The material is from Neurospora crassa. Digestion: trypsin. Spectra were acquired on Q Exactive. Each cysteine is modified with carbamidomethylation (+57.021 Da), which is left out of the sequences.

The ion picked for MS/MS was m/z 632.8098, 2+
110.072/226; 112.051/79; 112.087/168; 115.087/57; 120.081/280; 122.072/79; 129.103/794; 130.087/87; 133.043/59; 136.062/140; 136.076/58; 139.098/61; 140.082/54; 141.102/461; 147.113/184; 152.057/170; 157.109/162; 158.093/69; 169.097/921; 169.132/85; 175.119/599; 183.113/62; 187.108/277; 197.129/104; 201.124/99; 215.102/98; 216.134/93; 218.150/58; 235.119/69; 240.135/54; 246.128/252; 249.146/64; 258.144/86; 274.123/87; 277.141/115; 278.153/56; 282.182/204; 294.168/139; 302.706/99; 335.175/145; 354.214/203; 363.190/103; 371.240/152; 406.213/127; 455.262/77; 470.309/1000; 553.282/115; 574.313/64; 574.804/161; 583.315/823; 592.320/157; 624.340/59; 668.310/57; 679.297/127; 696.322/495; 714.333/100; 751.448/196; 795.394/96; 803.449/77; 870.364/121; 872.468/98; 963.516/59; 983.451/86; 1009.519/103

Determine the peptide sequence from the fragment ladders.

The precursor has m/z 632.8098 and charge 2+, which gives a neutral mass of 1263.605 Da.

y ions in order from the C-terminus, measured from water plus a proton (19.018):
y1 147.113: +128.095 = K
y2 278.153: +131.040 = M
y3 335.175: +57.022 = G
y4 406.213: +71.038 = A
y5 553.282: +147.069 = F
y6 668.310: +115.028 = D
y8 870.364: +202.054 = a gap (could be D + S, in either order)
y9 983.451: +113.087 = L/I
The last y ion falls 281.16 short of MH+, which corresponds to an unassigned stretch

b fragments, read from the N-terminus, starting with one proton (1.007):
b2 169.097: +168.090 = a gap (could be A + P, in either order)
b3 282.182: +113.085 = L/I

Sequence with mass gaps: [gap 168.090]LL[gap 202.054]DFAGMK. Each L may be isoleucine.

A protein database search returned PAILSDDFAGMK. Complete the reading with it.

168.090: PA, 168.090 by calculation
202.054: SD, 202.059 by calculation
Total: 1263.617 Da calculated, 1263.605 Da from the precursor.

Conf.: probable, 90%
Matched peaks: 147.113 is y1+, 278.153 is y2+, 335.175 is y3+, 406.213 is y4+, 553.282 is y5+, 668.310 is y6+, 870.364 is y8+, 983.451 is y9+, 169.097 is b2+, 282.182 is b3+, 129.103 is y1-H2O+, 130.087 is y1-NH3+, 141.102 is a2+, 120.081 is imm(F)